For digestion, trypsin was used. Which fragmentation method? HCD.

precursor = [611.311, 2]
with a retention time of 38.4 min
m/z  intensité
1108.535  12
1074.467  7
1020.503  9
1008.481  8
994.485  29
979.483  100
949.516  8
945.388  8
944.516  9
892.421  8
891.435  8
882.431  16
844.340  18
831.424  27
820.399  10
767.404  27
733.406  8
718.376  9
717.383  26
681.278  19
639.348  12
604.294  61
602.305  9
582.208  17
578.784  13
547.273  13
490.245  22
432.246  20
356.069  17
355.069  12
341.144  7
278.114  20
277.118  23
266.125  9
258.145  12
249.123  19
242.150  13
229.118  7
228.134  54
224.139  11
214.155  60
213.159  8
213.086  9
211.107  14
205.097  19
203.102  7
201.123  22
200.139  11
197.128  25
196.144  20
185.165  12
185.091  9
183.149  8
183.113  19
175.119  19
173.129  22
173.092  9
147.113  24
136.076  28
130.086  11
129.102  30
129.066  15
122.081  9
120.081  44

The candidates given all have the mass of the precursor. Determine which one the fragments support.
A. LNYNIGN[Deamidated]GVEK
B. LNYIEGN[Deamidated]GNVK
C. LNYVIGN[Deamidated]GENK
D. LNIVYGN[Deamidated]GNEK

Answer: A

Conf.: secure
Peaks accounted for: 147.113: y_1, 432.246: y_4, 547.273: y_5, 604.294: y_6, 717.383: y_7, 831.424: y_8, 994.485: y_9, 1108.535: y_10, 228.134: b_2, 129.102: y_1-H2O, 130.086: y_1-NH3, 258.145: y_2-H2O, 211.107: b_2-NH3, 200.139: a_2, 602.305: parent-H2O 2+, 136.076: Imm-Y